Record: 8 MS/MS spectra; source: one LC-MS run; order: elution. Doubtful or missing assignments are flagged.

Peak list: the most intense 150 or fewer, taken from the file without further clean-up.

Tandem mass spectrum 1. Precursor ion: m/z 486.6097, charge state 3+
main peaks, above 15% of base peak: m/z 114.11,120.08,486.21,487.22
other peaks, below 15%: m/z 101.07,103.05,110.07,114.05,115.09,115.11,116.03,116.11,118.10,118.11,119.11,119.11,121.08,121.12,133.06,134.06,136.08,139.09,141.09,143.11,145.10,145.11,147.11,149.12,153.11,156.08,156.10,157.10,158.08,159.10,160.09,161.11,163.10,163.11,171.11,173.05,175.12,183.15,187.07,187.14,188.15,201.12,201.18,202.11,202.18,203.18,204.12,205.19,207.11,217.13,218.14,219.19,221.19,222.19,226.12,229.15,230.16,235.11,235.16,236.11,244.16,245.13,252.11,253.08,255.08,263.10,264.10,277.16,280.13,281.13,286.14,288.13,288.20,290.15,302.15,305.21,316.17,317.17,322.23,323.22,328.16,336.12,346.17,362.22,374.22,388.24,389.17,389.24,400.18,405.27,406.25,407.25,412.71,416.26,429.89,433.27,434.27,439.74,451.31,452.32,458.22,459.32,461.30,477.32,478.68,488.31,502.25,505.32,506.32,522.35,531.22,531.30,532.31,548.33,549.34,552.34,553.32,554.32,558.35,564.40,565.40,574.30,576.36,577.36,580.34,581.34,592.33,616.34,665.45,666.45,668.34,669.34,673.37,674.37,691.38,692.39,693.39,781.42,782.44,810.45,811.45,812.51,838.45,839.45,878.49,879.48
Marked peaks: 101.07 -> Q immonium | 110.07 -> H immonium | 114.11 -> tag reporter | 115.11 -> tag reporter | 116.11 -> tag reporter | 118.10 -> tag reporter | 118.11 -> tag reporter | 119.11 -> tag reporter | 119.11 -> tag reporter | 121.12 -> tag reporter | 175.12 -> y1 | 277.16 -> y4^2 | 288.20 -> y2 | 405.27 -> a1 | 416.26 -> y3 | 433.27 -> b1 | 434.27 -> b1 M+1 | 439.74 -> y7^2 | 552.34 -> a2 | 553.32 -> y4 | 554.32 -> y4 M+1 | 580.34 -> b2 | 581.34 -> b2 M+1 | 668.34 -> y5 | 669.34 -> y5 M+1 | 781.42 -> y6 | 878.49 -> y7 | 879.48 -> y7 M+1
Proposed peptide: (+304.21)-QFPIDHQLR 90%
PTMs: an iTRAQ 8-plex tag on the N-terminus
Protein: Endoplasmic reticulum transmembrane helix translocase (C7M84_010866, A0A423T2X6)
Taxon: Penaeus vannamei
Termini: one end was not made by the enzyme

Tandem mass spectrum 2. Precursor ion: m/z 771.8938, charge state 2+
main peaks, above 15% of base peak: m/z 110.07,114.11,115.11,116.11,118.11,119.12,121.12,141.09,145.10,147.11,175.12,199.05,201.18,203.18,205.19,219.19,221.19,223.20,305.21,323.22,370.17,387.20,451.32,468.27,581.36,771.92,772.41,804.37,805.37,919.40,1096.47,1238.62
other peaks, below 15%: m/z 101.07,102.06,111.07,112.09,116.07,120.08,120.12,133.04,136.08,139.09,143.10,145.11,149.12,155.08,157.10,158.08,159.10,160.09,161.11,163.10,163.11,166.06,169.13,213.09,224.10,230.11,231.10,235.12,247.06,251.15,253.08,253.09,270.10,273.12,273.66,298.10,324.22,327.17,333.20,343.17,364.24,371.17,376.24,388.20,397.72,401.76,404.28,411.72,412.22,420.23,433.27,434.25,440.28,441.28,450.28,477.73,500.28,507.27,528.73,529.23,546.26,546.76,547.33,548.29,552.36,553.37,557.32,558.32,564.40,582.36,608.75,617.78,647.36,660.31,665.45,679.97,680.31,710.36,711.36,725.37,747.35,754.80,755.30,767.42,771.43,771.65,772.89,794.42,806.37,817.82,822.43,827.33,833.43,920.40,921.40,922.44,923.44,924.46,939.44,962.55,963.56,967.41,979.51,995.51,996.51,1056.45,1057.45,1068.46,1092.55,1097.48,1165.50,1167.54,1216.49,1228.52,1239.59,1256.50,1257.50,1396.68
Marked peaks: 101.07 -> Q immonium | 112.09 -> R-NH3 immonium | 114.11 -> tag reporter | 115.11 -> tag reporter | 116.11 -> tag reporter | 118.11 -> tag reporter | 119.12 -> tag reporter | 120.12 -> tag reporter | 121.12 -> tag reporter | 136.08 -> Y immonium | 175.12 -> y1 | 305.21 -> whole tag | 376.24 -> b1 | 433.27 -> b2 | 548.29 -> b3 | 647.36 -> b4 | 710.36 -> y5 | 833.43 -> b6 | 995.51 -> y8 | 996.51 -> y8 M+1 | 1167.54 -> y10
Proposed peptide: (+304.21)-AGDVADQMYIR 60%; else other 40%

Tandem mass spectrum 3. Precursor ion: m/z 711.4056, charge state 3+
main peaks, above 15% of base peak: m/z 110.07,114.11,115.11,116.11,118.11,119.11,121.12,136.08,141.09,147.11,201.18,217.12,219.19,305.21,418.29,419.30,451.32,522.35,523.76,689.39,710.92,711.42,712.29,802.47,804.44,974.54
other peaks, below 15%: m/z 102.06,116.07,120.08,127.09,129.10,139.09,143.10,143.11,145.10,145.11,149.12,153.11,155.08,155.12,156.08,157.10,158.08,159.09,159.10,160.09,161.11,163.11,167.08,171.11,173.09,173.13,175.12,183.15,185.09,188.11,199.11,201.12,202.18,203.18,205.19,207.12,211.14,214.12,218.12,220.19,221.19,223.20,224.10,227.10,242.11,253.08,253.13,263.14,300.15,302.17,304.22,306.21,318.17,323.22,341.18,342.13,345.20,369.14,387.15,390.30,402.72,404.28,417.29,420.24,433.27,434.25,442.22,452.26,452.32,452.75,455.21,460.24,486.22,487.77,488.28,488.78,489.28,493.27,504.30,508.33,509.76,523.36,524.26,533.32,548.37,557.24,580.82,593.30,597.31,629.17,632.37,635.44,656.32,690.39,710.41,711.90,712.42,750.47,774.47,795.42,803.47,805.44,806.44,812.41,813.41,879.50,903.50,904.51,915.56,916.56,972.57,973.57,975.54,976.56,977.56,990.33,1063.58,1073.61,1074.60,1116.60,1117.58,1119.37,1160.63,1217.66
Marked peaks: 102.06 -> E immonium | 114.11 -> tag reporter | 115.11 -> tag reporter | 116.11 -> tag reporter | 118.11 -> tag reporter | 119.11 -> tag reporter | 121.12 -> tag reporter | 433.27 -> b1 | 451.32 -> y1 | 452.32 -> y1 M+1 | 488.78 -> y6^2 | 489.28 -> y6^2 M+1 | 504.30 -> b2 | 522.35 -> y2 | 523.36 -> y2 M+1 | 580.82 -> y8^2 | 632.37 -> b3 | 635.44 -> y3 | 689.39 -> b4 | 690.39 -> b4 M+1 | 750.47 -> y4 | 774.47 -> a5 | 802.47 -> b5 | 803.47 -> b5 M+1 | 879.50 -> y5 | 915.56 -> b6 | 916.56 -> b6 M+1 | 972.57 -> b7 | 973.57 -> b7 M+1 | 976.56 -> y6 | 977.56 -> y6 M+1 | 1063.58 -> y7 | 1160.63 -> y8 | 1217.66 -> y9
Proposed peptide: (+304.21)-QAQGLLGPSPEDLAK(+304.21) 99%
PTMs: an iTRAQ 8-plex tag on the N-terminus and an iTRAQ 8-plex tag on K15
Protein: Putative brefeldin A-inhibited guanine nucleotide-exchange protein 1 isoform X2 (C7M84_008991, A0A3R7PI33)
Taxon: Penaeus vannamei
Termini: one end was not made by the enzyme

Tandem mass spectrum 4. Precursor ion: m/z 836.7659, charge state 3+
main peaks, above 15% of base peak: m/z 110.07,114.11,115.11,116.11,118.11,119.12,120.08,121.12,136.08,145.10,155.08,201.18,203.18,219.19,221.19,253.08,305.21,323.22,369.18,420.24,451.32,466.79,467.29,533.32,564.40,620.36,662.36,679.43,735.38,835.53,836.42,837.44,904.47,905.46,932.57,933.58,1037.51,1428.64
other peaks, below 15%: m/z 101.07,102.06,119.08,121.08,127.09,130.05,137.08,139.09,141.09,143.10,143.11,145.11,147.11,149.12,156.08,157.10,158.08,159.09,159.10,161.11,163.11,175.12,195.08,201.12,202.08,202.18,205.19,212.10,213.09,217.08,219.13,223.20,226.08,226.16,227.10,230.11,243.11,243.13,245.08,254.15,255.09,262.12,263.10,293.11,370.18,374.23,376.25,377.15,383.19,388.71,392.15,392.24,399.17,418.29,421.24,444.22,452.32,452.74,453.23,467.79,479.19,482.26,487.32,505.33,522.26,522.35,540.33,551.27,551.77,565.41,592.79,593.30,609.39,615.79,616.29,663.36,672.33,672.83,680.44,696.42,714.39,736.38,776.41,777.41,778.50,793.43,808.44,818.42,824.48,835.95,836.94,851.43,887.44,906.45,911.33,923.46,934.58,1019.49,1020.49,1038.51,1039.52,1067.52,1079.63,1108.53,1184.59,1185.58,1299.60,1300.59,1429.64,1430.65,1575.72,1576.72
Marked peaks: 102.06 -> E immonium | 114.11 -> tag reporter | 115.11 -> tag reporter | 116.11 -> tag reporter | 118.11 -> tag reporter | 119.12 -> tag reporter | 121.12 -> tag reporter | 254.15 -> PGV internal | 369.18 -> PGVD internal | 370.18 -> PGVD internal M+1 | 377.15 -> NFD internal | 392.15 -> FDE internal | 392.24 -> b1 | 451.32 -> y1 | 452.32 -> y1 M+1 | 466.79 -> y6^2 | 467.29 -> y6^2 M+1 | 467.79 -> y6^2 M+2 | 482.26 -> PGVDL internal | 487.32 -> b2-H2O | 505.33 -> b2 | 540.33 -> y7^2 | 564.40 -> y2 | 565.41 -> y2 M+1 | 620.36 -> b3 | 662.36 -> y9^2 | 679.43 -> y3 | 680.44 -> y3 M+1 | 735.38 -> b4 | 736.38 -> b4 M+1 | 778.50 -> y4 | 818.42 -> b5-H2O | 923.46 -> b6 | 932.57 -> y6 | 933.58 -> y6 M+1 | 934.58 -> y6 M+2 | 1019.49 -> b7-H2O | 1020.49 -> b7-H2O M+1 | 1037.51 -> b7 | 1038.51 -> b7 M+1 | 1039.52 -> b7 M+2 | 1079.63 -> y7 | 1184.59 -> b8 | 1185.58 -> b8 M+1 | 1299.60 -> b9 | 1428.64 -> b10 | 1429.64 -> b10 M+1 | 1430.65 -> b10 M+2 | 1575.72 -> b11 | 1576.72 -> b11 M+1
Proposed peptide: (+304.21)-SIDDTSNFDEFPGVDLK(+304.21) picked at isotope +1 99%
PTMs: an iTRAQ 8-plex tag on the N-terminus and an iTRAQ 8-plex tag on K17
Protein: non-specific serine/threonine protein kinase (C7M84_007637, A0A423TBW5)
Taxon: Penaeus vannamei

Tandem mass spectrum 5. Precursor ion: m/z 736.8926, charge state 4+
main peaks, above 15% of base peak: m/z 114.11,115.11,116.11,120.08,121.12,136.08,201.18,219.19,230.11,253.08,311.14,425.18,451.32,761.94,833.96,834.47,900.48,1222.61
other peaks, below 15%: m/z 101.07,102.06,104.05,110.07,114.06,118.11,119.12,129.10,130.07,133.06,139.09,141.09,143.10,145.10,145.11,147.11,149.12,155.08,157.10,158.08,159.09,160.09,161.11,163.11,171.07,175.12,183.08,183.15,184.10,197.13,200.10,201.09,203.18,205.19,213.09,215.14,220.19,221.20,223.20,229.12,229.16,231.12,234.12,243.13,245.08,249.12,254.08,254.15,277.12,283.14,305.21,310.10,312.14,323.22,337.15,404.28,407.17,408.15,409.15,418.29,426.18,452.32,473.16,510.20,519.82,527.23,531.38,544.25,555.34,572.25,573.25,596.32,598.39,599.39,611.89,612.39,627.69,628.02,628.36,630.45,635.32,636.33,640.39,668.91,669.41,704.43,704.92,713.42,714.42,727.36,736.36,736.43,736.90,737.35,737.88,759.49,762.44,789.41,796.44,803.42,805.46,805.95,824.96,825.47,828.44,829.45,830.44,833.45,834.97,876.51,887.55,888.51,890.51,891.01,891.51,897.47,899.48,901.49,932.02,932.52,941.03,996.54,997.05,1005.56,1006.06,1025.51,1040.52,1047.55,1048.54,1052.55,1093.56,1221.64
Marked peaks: 102.06 -> E immonium | 114.11 -> tag reporter | 115.11 -> tag reporter | 116.11 -> tag reporter | 118.11 -> tag reporter | 119.12 -> tag reporter | 121.12 -> tag reporter | 133.06 -> y1 | 213.09 -> y2-NH3 | 230.11 -> y2 | 231.12 -> y2 M+1 | 519.82 -> b4^2 | 555.34 -> b5^2 | 611.89 -> b6^2 | 612.39 -> b6^2 M+1 | 640.39 -> b7^2 | 668.91 -> b8^2 | 669.41 -> b8^2 M+1 | 704.43 -> b9^2 | 736.90 -> precursor^4 | 761.94 -> b10^2 | 762.44 -> b10^2 M+1 | 796.44 -> b11-H2O^2 | 805.46 -> b11^2 | 824.96 -> b12-H2O^2 | 825.47 -> b12-H2O^2 M+1 | 833.96 -> b12^2 | 834.47 -> b12^2 M+1 | 834.97 -> b12^2 M+2 | 890.51 -> b13^2 | 891.01 -> b13^2 M+1 | 891.51 -> b13^2 M+2 | 932.02 -> b14-H2O^2 | 932.52 -> b14-H2O^2 M+1 | 941.03 -> b14^2 | 996.54 -> b15-H2O^2 | 997.05 -> b15-H2O^2 M+1 | 1005.56 -> b15^2 | 1006.06 -> b15^2 M+1
Proposed peptide: (+304.21)-K(+304.21)TEAALGGADSGLTEFESATGIPN 99%
PTMs: an iTRAQ 8-plex tag on the N-terminus and an iTRAQ 8-plex tag on K1
Termini: one end was not made by the enzyme

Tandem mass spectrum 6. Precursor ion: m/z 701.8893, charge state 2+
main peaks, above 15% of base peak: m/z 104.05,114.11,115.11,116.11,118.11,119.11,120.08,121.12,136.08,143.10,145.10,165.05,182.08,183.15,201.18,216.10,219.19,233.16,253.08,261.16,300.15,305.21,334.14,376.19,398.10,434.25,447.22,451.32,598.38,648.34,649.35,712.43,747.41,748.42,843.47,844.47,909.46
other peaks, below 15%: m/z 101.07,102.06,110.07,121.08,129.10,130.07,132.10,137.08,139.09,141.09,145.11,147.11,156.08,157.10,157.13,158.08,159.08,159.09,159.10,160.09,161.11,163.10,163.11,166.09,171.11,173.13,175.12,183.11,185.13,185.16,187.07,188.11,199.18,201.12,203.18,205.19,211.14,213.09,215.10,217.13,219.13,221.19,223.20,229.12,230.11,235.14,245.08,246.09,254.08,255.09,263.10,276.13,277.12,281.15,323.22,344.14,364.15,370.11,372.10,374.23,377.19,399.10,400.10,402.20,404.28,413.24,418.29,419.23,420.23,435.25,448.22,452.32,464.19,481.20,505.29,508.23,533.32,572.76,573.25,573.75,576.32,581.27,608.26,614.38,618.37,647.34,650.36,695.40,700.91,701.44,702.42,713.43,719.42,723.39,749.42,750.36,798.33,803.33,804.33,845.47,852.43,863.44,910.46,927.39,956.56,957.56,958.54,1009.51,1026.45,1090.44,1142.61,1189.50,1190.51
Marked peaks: 104.05 -> M immonium | 114.11 -> tag reporter | 115.11 -> tag reporter | 116.11 -> tag reporter | 118.11 -> tag reporter | 119.11 -> tag reporter | 121.12 -> tag reporter | 233.16 -> a2 | 261.16 -> b2 | 300.15 -> DAI internal | 334.14 -> FDA internal | 376.19 -> b3 | 377.19 -> b3 M+1 | 419.23 -> a4 | 420.23 -> a4 M+1 | 447.22 -> b4 | 448.22 -> b4 M+1 | 451.32 -> y1 | 452.32 -> y1 M+1 | 598.38 -> y2 | 695.40 -> y3-NH3 | 712.43 -> y3 | 713.43 -> y3 M+1 | 843.47 -> y4 | 844.47 -> y4 M+1 | 845.47 -> y4 M+2 | 956.56 -> y5 | 1142.61 -> y7
Proposed peptide: LFDAIMNFK(+304.21) 99%
PTMs: an iTRAQ 8-plex tag on K9

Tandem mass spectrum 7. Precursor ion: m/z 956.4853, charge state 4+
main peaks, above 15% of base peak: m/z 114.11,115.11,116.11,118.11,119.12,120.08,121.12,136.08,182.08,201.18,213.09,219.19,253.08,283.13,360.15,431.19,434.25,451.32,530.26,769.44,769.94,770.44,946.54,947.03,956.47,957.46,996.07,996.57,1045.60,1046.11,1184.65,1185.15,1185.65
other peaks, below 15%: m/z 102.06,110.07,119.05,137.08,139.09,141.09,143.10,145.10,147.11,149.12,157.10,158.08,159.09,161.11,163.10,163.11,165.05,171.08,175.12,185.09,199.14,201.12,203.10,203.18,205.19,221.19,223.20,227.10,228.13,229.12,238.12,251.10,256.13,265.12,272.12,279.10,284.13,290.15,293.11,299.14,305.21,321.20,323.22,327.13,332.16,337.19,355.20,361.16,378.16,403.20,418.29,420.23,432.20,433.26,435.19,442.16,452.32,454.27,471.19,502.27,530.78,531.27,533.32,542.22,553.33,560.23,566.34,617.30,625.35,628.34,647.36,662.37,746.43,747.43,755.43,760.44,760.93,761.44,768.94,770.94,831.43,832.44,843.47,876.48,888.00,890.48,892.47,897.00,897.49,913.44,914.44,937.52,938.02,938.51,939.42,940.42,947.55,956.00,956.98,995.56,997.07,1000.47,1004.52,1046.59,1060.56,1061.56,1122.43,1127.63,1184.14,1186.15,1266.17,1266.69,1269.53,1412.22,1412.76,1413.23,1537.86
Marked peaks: 102.06 -> E immonium | 114.11 -> tag reporter | 115.11 -> tag reporter | 116.11 -> tag reporter | 118.11 -> tag reporter | 119.12 -> tag reporter | 121.12 -> tag reporter | 136.08 -> Y immonium | 137.08 -> Y immonium M+1 | 182.08 -> y1 | 238.12 -> PGT-H2O internal | 256.13 -> PGT internal | 265.12 -> y2-H2O | 283.13 -> y2 | 355.20 -> PGTV internal | 360.15 -> PDF internal | 361.16 -> PDF internal M+1 | 378.16 -> VYD internal | 431.19 -> PDFA internal | 432.20 -> PDFA internal M+1 | 434.25 -> b1 | 442.16 -> YDY internal | 454.27 -> PGTVV internal | 530.26 -> PDFAV internal | 533.32 -> b2 | 553.33 -> PGTVVV internal | 617.30 -> PDFAVS internal | 662.37 -> b3 | 760.44 -> b8-H2O^2 | 760.93 -> b8-H2O^2 M+1 | 761.44 -> b4 | 769.44 -> b8^2 | 769.94 -> b8^2 M+1 | 770.44 -> b8^2 M+2 | 888.00 -> b11-H2O^2 | 890.48 -> b5 | 897.00 -> b11^2 | 937.52 -> b12-H2O^2 | 938.02 -> b12-H2O^2 M+1 | 946.54 -> b12^2 | 947.03 -> b12^2 M+1 | 996.07 -> b13^2 | 996.57 -> b13^2 M+1 | 997.07 -> b13^2 M+2 | 1000.47 -> y9 | 1004.52 -> b6 | 1045.60 -> b14^2 | 1046.11 -> b14^2 M+1 | 1184.65 -> b16^2 | 1185.15 -> b16^2 M+1 | 1185.65 -> b16^2 M+2 | 1186.15 -> b16^2 M+3 | 1266.17 -> b17^2 | 1412.22 -> b19^2 | 1537.86 -> b8
Proposed peptide: (+304.21)-EVEVENTK(+304.21)PGTVVVYDYYEPDFAVSTTY 99%
PTMs: an iTRAQ 8-plex tag on the N-terminus and an iTRAQ 8-plex tag on K8
Termini: one end was not made by the enzyme

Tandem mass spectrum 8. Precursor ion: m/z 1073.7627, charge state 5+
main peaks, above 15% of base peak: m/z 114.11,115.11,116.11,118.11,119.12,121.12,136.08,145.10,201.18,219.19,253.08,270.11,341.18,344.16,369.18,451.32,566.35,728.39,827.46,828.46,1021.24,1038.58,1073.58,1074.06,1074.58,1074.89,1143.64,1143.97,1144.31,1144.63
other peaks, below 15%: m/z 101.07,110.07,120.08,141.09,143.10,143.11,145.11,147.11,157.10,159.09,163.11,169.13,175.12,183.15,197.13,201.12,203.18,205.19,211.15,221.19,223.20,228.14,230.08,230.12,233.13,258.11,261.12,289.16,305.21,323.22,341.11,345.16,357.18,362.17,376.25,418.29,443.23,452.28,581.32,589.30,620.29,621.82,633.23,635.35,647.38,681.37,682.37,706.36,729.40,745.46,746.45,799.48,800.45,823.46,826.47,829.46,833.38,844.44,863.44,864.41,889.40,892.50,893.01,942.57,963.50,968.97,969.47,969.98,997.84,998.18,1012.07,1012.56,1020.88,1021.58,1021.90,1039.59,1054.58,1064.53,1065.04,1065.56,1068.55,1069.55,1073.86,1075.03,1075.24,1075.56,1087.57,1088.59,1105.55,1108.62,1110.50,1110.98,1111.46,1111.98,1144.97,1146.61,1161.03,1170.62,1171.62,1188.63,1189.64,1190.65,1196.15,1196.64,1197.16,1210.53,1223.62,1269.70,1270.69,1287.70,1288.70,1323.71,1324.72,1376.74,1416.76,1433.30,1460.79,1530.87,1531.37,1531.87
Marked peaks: 101.07 -> Q immonium | 110.07 -> H immonium | 114.11 -> tag reporter | 115.11 -> tag reporter | 116.11 -> tag reporter | 118.11 -> tag reporter | 119.12 -> tag reporter | 121.12 -> tag reporter | 136.08 -> Y immonium | 270.11 -> PGD internal | 344.16 -> PYT-H2O internal | 345.16 -> PYT-H2O internal M+1 | 357.18 -> VQE internal | 362.17 -> PYT internal | 369.18 -> PGDV internal | 451.32 -> y1 | 452.28 -> b1 | 566.35 -> y2 | 581.32 -> b2 | 681.37 -> y3 | 682.37 -> y3 M+1 | 728.39 -> b3 | 729.40 -> b3 M+1 | 827.46 -> b4 | 828.46 -> b4 M+1 | 829.46 -> b4 M+2 | 892.50 -> y13^2 | 893.01 -> y13^2 M+1 | 1038.58 -> y6 | 1039.59 -> y6 M+1 | 1087.57 -> b6 | 1143.64 -> y25^3 | 1143.97 -> y25^3 M+1 | 1144.31 -> y25^3 M+2 | 1144.63 -> y25^3 M+3 | 1170.62 -> b7-H2O | 1171.62 -> b7-H2O M+1 | 1188.63 -> b7 | 1189.64 -> b7 M+1 | 1190.65 -> b7 M+2 | 1269.70 -> b8-H2O | 1270.69 -> b8-H2O M+1 | 1287.70 -> b8 | 1288.70 -> b8 M+1 | 1323.71 -> y9 | 1324.72 -> y9 M+1 | 1460.79 -> y10
Proposed peptide: (+304.21)-FEFVPYTVQEN(+0.98)NYPGDVPVIENEYK(+304.21)PILHGEVPLFN(+0.98)DK(+304.21) 25%; else (+304.21)-FEFVPYTVQENNYPGDVPVIENEYK(+304.21)PILHGEVPLFN(+0.98)DK(+304.21) picked at isotope +1 20%; else (+304.21)-FEFVPYTVQENN(+0.98)YPGDVPVIENEYK(+304.21)PILHGEVPLFN(+0.98)DK(+304.21) 20%; else (+304.21)-FEFVPYTVQENNYPGDVPVIEN(+0.98)EYK(+304.21)PILHGEVPLFN(+0.98)DK(+304.21) 20%; else other 15%

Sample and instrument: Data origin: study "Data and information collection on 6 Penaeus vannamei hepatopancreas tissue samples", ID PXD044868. This sample is of Penaeus vannamei origin. Sample details: material: hepatopancreas; treatment: white spot syndrome virus infection; time: 12 h post infection. Proteolytic enzyme: trypsin. Instrument of acquisition: Q Exactive HF.